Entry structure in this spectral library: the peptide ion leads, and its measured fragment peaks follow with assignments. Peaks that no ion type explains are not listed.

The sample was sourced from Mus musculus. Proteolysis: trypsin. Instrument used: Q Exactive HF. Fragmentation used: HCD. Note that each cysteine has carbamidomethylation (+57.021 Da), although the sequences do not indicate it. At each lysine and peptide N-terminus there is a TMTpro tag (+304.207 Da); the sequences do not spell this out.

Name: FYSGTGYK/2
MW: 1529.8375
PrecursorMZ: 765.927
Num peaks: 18
120.081 9 immonium F
136.076 12 immonium Y
305.215 83 intact tag
424.288 43 a1
451.320 100 y1
452.283 65 b1
587.351 13 a2
614.384 11 y2
615.347 25 b2
671.405 20 y3
702.379 13 b3
759.404 8 b4
772.454 8 y4
829.476 15 y5
860.450 9 b5
916.508 12 y6
917.468 10 b6
1079.572 11 y7
Match confidence: 99%